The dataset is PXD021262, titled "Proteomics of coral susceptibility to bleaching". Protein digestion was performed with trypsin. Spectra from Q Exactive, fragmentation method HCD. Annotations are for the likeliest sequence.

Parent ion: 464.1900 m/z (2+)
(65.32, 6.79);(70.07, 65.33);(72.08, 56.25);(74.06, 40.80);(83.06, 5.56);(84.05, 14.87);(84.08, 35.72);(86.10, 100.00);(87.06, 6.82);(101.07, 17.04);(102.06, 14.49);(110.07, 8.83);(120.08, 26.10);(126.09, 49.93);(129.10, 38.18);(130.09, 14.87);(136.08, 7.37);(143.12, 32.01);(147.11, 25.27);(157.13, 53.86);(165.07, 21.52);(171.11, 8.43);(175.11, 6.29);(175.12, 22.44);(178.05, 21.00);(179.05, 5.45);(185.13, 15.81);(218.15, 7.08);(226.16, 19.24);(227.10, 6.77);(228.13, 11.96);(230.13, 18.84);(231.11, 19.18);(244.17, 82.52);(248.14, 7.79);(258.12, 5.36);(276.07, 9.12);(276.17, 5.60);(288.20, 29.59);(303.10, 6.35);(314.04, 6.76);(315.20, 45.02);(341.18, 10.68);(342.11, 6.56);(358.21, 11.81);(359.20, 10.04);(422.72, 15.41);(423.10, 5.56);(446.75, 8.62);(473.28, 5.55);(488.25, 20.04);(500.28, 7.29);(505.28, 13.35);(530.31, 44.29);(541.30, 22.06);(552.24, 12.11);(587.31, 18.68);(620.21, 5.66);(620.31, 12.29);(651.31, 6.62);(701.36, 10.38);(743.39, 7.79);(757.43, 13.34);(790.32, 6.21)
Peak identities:
147.11,y1 +K
244.17,y2 +P
358.21,y3 +N
505.28,y4 +F
620.31,y5 +D
423.10,b3 +M(+15.99)C(+57.02)D
129.10,y1-H2O
130.09,y1-NH3
226.16,y2-H2O
341.18,y3-NH3
488.25,y4-NH3
620.21,b5-CH4SO
70.07,immonium P
84.08,immonium K-NH3
87.06,immonium N
120.08,immonium F
Match: M(+15.99)C(+57.02)DFNPK (almost certain, 99%)
Modified residues: oxidation on M1 and carbamidomethylation on C2
Elemental formula: C38H58N10O13S2
Calculated mass: 926.3626 Da
Precursor error: +3.0 ppm
Explained intensity: 31%
Backbone bonds with an ion: 5 of 6
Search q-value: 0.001
Residues the ladder does not order: M1-C2